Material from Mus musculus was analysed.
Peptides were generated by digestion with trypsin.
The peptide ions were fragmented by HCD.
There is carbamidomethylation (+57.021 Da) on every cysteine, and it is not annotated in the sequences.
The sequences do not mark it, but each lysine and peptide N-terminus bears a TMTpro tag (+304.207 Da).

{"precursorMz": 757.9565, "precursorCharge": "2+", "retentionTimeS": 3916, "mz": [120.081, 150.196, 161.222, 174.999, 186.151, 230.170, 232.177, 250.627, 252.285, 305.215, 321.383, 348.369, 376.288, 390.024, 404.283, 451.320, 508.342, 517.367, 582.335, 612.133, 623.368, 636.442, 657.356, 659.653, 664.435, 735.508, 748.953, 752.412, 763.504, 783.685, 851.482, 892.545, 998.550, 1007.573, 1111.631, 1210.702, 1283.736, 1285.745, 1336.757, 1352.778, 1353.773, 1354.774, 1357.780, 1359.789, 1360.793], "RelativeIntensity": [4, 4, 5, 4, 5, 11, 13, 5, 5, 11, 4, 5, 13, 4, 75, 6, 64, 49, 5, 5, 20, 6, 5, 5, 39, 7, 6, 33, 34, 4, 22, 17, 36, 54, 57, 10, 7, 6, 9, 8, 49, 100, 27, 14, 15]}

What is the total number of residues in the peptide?
8 residues long.

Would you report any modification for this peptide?
The answer is no.

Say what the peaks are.
451.32: y(1), 508.34: y(2), 623.37: y(3), 752.41: y(4), 851.48: y(5), 998.55: y(6), 1111.63: y(7), 404.28: b(1), 517.37: b(2), 664.44: b(3), 763.50: b(4), 892.55: b(5), 1007.57: b(6), 376.29: a(1), 636.44: a(3), 735.51: a(4), 748.95: precursor-H2O²⁺, 120.08: immonium F, 305.22: tag ion

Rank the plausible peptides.
VLFVEDGK
Match probability: 99%

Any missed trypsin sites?
No missed cleavages.